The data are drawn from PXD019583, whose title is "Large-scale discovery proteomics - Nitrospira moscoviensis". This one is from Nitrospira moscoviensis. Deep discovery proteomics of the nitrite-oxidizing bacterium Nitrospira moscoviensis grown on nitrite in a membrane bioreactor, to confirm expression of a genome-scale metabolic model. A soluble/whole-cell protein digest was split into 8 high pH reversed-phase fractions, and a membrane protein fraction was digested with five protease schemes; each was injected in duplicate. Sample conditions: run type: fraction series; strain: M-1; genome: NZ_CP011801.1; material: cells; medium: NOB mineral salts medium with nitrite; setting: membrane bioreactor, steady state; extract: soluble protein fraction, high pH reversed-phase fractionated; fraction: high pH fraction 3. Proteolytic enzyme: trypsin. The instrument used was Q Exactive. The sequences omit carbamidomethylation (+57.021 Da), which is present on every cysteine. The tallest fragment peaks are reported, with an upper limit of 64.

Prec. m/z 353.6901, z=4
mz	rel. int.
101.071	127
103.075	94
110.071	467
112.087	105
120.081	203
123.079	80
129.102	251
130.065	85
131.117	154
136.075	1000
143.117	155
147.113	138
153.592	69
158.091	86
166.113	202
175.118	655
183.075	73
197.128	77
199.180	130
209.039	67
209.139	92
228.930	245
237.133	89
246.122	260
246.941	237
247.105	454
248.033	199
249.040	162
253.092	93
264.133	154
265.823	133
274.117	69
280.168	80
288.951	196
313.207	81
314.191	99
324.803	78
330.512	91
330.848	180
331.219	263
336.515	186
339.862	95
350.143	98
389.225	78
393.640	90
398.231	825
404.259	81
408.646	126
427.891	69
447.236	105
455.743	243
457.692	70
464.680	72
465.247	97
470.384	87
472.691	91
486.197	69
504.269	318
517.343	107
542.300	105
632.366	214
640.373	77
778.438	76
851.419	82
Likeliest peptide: IQYPDHVLDRR
Conf.: 99%
Molecular formula: C62H98N20O18
Theoretical neutral mass: 1410.7368 Da
Bonds covered: 6 of 10
From protein: Radical SAM protein (NITMOv2_0728, A0A0K2G8I2)
Protein positions: 48-58
Taxon: Nitrospira moscoviensis
Stretches of unproven order: I1-Y3, H6-V7, L8-D9
Fragment annotation:
101.071	imm. Q
110.071	imm. H
112.087	imm. R-NH3
136.075	imm. Y
158.091	y1-NH3+
166.113	y2++
175.118	y1+
209.139	HV-CO internal
237.133	HV internal
253.092	DH internal
265.823	y6+++
280.168	y4++
313.207	y2-H2O+
314.191	y2-NH3+
331.219	y2+
336.515	y8+++
350.143	PDH internal
389.225	y6-H2O++
398.231	y6++
447.236	y7-NH3++
455.743	y7++
465.247	DHVL internal
504.269	y8++
542.300	y4-NH3+